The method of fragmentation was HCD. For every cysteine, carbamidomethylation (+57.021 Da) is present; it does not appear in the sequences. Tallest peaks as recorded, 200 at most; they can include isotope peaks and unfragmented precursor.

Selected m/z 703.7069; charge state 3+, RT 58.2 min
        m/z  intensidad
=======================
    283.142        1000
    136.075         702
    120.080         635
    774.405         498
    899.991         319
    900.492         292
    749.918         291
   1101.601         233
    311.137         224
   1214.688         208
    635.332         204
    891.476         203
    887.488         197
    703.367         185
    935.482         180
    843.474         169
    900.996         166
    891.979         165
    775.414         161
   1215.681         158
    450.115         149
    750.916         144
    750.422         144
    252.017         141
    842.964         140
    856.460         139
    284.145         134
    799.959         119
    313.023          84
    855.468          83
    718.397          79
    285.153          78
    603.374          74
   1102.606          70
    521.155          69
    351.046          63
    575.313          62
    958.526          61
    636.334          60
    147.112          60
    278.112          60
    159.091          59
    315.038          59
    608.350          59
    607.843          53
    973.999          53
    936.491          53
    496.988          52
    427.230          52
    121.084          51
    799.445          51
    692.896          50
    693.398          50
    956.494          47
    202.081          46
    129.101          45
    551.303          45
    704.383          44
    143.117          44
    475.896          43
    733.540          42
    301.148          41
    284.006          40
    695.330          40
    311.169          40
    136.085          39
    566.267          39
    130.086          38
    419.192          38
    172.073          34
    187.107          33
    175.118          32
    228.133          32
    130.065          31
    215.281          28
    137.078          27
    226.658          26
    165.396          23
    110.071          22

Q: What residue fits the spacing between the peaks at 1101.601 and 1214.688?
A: That is a gap of 113.087, so it matches leucine or isoleucine (L/I) (residue mass 113.084).

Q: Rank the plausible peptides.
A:
#1 FYNSVNGIIFVHDLTNKK (firm)

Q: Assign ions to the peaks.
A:
- 283.142: a(2)
- 136.075: Imm-Y
- 120.080: Imm-F
- 899.991: y(16)²⁺
- 900.492: y(16)²⁺ iso1
- 749.918: y(13)²⁺
- 1101.601: y(9)
- 311.137: b(2)
- 1214.688: y(10)
- 891.476: y(16)-NH3²⁺
- 900.996: y(16)²⁺ iso2
- 891.979: y(16)-NH3²⁺ iso1
- 1215.681: y(10) iso1
- 750.422: y(13)²⁺ iso1
- 842.964: y(15)²⁺
- 284.145: a(2) iso1
- 855.468: y(7)
- 718.397: y(6)
- 285.153: int. NGI
- 603.374: y(5)
- 1102.606: y(9) iso1
- 147.112: y(1)
- 278.112: int. YN
- 608.350: y(10)²⁺ iso1
- 607.843: y(10)²⁺
- 121.084: Imm-F iso1
- 799.445: y(14)²⁺
- 692.896: y(12)²⁺
- 693.398: y(12)²⁺ iso1
- 202.081: int. NS
- 129.101: y(1)-H2O
- 551.303: y(9)²⁺
- 301.148: int. NSV
- 130.086: y(1)-NH3
- 172.073: int. NG
- 187.107: int. SV
- 137.078: Imm-Y iso1
- 110.071: Imm-H

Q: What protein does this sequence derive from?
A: Rab-like protein 3 (RABL3, Q5HYI8), residues 84 to 101.

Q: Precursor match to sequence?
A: Taking 703.7091 as the calculated m/z, the error equals -3.1 ppm.

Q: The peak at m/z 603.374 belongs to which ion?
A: For m/z 603.374, the assignment is y(5): the last 5 residues (LTNKK), charge 1+.